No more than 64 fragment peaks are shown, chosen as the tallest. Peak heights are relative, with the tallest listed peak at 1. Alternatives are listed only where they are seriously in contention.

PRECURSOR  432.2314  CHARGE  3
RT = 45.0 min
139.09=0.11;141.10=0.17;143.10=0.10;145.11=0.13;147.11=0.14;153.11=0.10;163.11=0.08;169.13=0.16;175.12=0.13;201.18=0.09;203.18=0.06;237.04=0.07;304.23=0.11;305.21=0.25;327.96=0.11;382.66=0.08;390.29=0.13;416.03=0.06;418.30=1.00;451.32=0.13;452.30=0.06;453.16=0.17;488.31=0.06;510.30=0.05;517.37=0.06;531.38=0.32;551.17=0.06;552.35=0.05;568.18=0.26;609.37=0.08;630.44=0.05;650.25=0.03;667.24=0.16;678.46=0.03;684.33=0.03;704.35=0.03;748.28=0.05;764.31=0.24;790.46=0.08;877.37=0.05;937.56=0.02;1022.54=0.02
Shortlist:
  (itraq8)-LLPVDC(mmts)ER	99%
Mods: an iTRAQ 8-plex tag on the N-terminus and methylthio (MMTS) blocking on C6
Calculated mass: 1293.6728 Da
Precursor error: -0.3 ppm
Protein: LEM domain-containing protein 2 (LEMD2, Q8NC56)
Position in protein: 248-255
Organism: Homo sapiens
Residues the ladder does not order: P3-V4, C6-E7
Annotation: 175.12 [y1], 305.21 [cleaved tag], 382.66 [y6 2+], 418.30 [b1], 453.16 [y3], 531.38 [b2], 568.18 [y4], 764.31 [y6]

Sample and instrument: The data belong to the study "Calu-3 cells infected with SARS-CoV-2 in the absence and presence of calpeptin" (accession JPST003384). Species of origin: Homo sapiens. The study examines how the proteome of the human lung adenocarcinoma cell line Calu-3 changes on SARS-CoV-2 infection. Infection was done with and without calpeptin, a cysteine protease inhibitor that acts on the viral protease Mpro and on host cathepsin L and calpain. Each sample was fractionated, apparently by cation exchange, and the fractions were analysed by LC-MS/MS. Experimental condition: strain: Calu-3; material: cells. Digestion was done with trypsin. Instrument of acquisition: TripleTOF 5600.